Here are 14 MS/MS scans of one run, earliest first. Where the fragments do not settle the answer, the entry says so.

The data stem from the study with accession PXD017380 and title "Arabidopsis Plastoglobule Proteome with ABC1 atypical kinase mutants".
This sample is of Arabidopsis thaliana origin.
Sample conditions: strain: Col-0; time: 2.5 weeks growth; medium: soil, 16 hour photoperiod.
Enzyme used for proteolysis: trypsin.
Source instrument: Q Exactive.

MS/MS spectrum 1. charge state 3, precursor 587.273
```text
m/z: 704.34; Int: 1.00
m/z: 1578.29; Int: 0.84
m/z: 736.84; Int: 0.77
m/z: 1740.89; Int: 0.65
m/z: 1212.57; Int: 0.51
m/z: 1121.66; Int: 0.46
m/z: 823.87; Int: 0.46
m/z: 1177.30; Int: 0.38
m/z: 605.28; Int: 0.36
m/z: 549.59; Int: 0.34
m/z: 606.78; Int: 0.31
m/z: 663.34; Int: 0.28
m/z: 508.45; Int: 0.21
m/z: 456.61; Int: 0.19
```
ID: IC[+71.0371]M[+15.9949]LGDAQHVEEAEK - fairly high
Annotated peaks:
ion	m/z
y6	704.34
y11	1212.57
y11^2+	606.78
y12^2+	663.34
y13^2+	736.84
y14^2+	823.87
b5	605.28

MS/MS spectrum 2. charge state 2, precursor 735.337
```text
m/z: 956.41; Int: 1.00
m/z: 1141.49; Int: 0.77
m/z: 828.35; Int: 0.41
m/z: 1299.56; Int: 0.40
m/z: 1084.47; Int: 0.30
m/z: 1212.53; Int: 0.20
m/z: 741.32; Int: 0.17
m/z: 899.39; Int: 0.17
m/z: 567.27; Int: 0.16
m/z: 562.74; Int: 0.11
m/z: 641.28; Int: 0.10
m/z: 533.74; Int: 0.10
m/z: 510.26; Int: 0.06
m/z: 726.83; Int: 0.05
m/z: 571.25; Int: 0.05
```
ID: GISAGQGASC[+71.0371]GFGMR - fairly high
Annotated peaks:
ion	m/z
y4	510.26
y5	567.27
y6	741.32
y7	828.35
y8	899.39
y9	956.41
y10	1084.47
y11	1141.49
y11^2+	571.25
y12	1212.53
y13	1299.56
y10-H2O^2+	533.74
y11-NH3^2+	562.74
y13-H2O^2+	641.28
prec-NH3^2+	726.83

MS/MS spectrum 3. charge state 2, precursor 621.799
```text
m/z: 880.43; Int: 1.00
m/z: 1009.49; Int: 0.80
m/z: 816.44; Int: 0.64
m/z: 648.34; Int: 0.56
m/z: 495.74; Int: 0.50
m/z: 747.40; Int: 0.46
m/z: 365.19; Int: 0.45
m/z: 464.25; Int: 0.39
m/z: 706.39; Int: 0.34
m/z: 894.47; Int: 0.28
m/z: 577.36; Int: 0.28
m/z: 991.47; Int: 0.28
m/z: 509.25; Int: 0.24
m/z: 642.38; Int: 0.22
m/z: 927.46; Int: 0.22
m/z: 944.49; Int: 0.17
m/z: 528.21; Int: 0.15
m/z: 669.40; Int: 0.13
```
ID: SFQC[+71.0371]ELVM[+15.9949]AK - fairly high
Annotated peaks:
ion	m/z
y3	365.19
y4	464.25
y6	706.39
y7	880.43
y6-CH4SO	642.38
y8-CH4SO	944.49
y8-NH3	991.47
y8-H2O^2+	495.74

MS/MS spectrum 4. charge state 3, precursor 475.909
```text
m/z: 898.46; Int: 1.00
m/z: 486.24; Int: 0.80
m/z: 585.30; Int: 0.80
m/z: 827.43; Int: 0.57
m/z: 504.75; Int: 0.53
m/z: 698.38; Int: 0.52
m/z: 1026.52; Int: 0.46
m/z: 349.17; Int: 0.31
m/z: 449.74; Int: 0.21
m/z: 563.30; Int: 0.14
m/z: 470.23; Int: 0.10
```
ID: WNVQAEIVHC[+71.0371]R - fairly high
Annotated peaks:
ion	m/z
y2	349.17
y4	585.30
y5	698.38
y6	827.43
y7	898.46
y7^2+	449.74
y8	1026.52
y9^2+	563.30
y8-H2O^2+	504.75
prec-NH3^3+	470.23

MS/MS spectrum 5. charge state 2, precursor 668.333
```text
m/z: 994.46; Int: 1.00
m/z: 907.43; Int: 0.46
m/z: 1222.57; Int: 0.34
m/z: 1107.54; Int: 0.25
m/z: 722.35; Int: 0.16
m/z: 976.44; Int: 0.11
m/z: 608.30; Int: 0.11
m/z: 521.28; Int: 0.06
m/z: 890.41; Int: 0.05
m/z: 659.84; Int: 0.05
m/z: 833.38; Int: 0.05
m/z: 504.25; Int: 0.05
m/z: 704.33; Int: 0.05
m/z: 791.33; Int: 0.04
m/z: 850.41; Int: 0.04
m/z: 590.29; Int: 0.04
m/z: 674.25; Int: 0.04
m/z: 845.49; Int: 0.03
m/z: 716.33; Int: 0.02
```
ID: LDISYPNSSPSR - fairly high
Annotated peaks:
ion	m/z
y8	907.43
y9	994.46
y10	1107.54
y11	1222.57
y9-H2O	976.44

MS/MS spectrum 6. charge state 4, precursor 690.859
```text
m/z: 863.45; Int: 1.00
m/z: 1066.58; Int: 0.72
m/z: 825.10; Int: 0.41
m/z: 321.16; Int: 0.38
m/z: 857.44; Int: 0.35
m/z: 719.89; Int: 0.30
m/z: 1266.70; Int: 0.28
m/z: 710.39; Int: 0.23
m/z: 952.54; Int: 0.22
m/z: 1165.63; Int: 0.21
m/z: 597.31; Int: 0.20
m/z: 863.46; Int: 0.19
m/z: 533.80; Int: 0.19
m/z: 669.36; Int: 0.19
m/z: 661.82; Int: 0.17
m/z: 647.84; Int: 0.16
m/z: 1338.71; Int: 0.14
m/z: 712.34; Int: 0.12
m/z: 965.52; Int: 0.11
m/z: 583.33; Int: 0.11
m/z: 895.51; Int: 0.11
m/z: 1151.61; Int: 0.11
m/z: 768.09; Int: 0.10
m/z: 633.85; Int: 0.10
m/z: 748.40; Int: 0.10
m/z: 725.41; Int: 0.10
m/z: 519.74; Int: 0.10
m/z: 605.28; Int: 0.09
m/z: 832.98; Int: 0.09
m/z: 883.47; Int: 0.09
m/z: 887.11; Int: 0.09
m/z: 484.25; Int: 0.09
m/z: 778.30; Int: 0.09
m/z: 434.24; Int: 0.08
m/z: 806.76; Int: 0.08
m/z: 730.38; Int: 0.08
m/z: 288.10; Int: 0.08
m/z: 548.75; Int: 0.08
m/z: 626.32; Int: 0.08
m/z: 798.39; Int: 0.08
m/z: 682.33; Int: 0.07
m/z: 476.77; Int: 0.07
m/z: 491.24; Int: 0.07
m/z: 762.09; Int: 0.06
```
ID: TADGDEGGKHQLITATVNGGKLYIC[+71.0371]K - fairly high
Annotated peaks:
ion	m/z
y2	321.16
y3	434.24
y4	597.31
y5	710.39
y7	895.51
y8	952.54
y8^2+	476.77
y9	1066.58
y9^2+	533.80
y10	1165.63
y10^2+	583.33
y11	1266.70
y11^2+	633.85
y12^2+	669.36
y13^2+	719.89
y15^2+	832.98
y17^2+	965.52
y23^3+	825.10
y24^3+	863.45
y24^4+	647.84
y25^3+	887.11
b12^2+	605.28
b13^2+	661.82
b14^2+	712.34
b16^2+	798.39

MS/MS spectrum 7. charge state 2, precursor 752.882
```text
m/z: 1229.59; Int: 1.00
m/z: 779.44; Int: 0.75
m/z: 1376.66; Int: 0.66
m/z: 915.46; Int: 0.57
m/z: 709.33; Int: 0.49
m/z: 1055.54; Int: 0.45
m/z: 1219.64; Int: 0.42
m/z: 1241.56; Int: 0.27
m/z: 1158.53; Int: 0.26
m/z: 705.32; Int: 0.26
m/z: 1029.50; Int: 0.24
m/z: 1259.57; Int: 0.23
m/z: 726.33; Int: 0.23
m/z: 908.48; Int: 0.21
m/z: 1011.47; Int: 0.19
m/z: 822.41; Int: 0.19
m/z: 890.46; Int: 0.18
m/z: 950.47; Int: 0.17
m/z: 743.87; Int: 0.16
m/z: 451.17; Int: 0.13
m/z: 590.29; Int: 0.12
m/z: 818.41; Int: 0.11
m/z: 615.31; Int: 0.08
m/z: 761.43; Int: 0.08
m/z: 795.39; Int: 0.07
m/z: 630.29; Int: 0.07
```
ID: KFC[+71.0371]FEPTSFTVK - fairly high
Annotated peaks:
ion	m/z
y7	779.44
y8	908.48
y9	1055.54
y10	1229.59
y11	1376.66
b5	726.33
b8	1011.47
b9	1158.53
b10	1259.57
b10^2+	630.29
y7-H2O	761.43
y8-H2O	890.46
b10-H2O	1241.56
prec-H2O^2+	743.87

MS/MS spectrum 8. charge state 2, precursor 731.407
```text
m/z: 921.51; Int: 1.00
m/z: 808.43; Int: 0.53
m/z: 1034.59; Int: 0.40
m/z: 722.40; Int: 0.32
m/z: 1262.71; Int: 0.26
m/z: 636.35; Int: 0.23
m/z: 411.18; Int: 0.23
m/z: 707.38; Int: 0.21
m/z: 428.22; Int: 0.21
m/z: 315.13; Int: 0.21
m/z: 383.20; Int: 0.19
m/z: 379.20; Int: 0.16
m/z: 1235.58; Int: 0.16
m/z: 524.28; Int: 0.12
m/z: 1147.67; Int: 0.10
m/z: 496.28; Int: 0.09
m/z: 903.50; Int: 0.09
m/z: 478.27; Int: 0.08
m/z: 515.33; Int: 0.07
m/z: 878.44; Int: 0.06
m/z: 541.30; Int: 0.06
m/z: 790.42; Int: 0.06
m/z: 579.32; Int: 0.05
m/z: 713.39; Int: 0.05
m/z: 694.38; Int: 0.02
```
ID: QADLILTAGTVTMK - high
Annotated peaks:
ion	m/z
y3	379.20
y4	478.27
y5	579.32
y6	636.35
y7	707.38
y8	808.43
y9	921.51
y10	1034.59
y11	1147.67
y12	1262.71
b3	315.13
b4	428.22
b5	541.30
y8-H2O	790.42
y9-H2O	903.50
b4-NH3	411.18
prec-H2O^2+	722.40

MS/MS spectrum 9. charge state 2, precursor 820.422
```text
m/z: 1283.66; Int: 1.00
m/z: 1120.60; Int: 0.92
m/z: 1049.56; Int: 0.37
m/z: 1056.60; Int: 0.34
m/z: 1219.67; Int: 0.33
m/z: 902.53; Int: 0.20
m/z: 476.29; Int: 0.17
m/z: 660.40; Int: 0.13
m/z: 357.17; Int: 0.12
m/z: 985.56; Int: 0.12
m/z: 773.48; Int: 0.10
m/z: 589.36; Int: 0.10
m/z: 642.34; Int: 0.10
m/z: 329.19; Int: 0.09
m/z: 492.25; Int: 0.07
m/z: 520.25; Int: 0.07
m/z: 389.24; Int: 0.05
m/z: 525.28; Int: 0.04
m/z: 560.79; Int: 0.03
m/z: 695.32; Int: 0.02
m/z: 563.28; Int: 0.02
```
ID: GDALYAM[Oxidation]ELALSLEK - high
Annotated peaks:
ion	m/z
y3	389.24
y5	589.36
y6	660.40
y7	773.48
y8	902.53
y9	1049.56
y9^2+	525.28
y10	1120.60
y11	1283.66
y11^2+	642.34
b4	357.17
b5	520.25
y9-CH4SO	985.56
y10-CH4SO	1056.60
y11-CH4SO	1219.67
a5	492.25

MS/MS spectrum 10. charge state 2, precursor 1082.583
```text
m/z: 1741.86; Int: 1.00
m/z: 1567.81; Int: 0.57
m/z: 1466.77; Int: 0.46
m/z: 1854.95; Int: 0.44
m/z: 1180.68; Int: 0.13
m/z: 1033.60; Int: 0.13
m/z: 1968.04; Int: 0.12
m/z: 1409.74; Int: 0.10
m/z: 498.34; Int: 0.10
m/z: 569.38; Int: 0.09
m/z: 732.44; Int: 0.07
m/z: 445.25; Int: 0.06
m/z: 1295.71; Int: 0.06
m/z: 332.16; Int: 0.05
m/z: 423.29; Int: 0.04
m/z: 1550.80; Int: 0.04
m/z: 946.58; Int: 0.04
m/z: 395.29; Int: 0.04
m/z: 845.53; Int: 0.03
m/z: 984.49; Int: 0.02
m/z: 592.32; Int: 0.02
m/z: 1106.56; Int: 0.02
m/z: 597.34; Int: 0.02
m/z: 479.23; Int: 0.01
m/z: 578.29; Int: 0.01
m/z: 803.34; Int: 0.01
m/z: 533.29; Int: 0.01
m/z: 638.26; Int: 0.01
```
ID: VPIIC[+71.0371]TGNDFSTLYAPLIR - fairly high
Annotated peaks:
ion	m/z
y4	498.34
y5	569.38
y6	732.44
y7	845.53
y8	946.58
y9	1033.60
y10	1180.68
y11	1295.71
y12	1409.74
y13	1466.77
y14	1567.81
y15	1741.86
y16	1854.95
y17	1968.04
b5	597.34
b9	984.49
y14-NH3	1550.80
int. YAP	332.16

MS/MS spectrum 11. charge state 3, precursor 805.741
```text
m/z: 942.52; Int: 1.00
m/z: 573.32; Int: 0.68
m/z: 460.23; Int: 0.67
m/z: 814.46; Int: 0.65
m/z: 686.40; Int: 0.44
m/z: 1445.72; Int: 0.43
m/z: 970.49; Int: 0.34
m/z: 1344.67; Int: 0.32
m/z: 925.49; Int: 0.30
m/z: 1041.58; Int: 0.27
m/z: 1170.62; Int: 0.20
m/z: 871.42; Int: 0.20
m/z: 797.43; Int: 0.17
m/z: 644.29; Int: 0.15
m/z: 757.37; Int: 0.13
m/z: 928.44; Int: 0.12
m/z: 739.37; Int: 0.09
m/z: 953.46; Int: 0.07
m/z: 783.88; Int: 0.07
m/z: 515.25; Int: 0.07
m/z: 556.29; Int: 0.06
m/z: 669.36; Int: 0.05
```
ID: DTLGQEINVTC[+71.0371]EVQQLLGNNR - fairly high
Annotated peaks:
ion	m/z
y4	460.23
y5	573.32
y6	686.40
y7	814.46
y8	942.52
y9	1041.58
y10	1170.62
y11	1344.67
y12	1445.72
b5	515.25
b6	644.29
b7	757.37
b8	871.42
b9	970.49
y5-NH3	556.29
y6-NH3	669.36
y7-NH3	797.43
y8-NH3	925.49
b7-H2O	739.37
b9-NH3	953.46

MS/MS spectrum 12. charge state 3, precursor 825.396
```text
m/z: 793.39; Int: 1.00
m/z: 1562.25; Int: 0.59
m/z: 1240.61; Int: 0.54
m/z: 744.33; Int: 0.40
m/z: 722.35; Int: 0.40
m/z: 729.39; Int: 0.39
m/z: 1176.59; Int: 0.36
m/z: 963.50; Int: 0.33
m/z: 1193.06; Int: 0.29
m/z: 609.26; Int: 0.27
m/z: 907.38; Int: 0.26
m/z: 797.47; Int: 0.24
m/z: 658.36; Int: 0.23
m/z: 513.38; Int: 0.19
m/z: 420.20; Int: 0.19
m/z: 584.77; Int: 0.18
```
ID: DVPESIAMDYIGGYAVALDM[Oxidation]TAR - low
Annotated peaks:
ion	m/z
y5	609.26
y6	722.35
y7	793.39
y9	963.50
y12	1240.61
y7-CH4SO	729.39

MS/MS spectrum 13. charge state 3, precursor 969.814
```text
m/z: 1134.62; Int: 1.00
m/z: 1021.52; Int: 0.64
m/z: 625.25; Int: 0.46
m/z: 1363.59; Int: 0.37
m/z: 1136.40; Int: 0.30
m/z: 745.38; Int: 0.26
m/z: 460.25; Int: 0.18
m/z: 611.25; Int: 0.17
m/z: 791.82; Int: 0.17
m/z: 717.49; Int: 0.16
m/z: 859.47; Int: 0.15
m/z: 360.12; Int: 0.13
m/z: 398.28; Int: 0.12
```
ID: C[+71.0371]GGAVDDDM[+15.9949]ANIIVAQLLYLDAVDPTK - low
Annotated peaks:
ion	m/z
y4	460.25
y7	745.38
y9	1021.52
y10	1134.62
b11	1136.40

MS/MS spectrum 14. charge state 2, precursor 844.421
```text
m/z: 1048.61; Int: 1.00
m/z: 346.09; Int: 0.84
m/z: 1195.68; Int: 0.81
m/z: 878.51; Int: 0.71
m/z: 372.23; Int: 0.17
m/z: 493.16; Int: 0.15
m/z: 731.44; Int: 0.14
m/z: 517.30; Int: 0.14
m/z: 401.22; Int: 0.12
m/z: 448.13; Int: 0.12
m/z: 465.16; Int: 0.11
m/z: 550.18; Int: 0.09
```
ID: DDDFFGIFTIEQIK - fairly high
Annotated peaks:
ion	m/z
y4	517.30
y6	731.44
y7	878.51
y9	1048.61
y10	1195.68
b3	346.09
b4	493.16
a4	465.16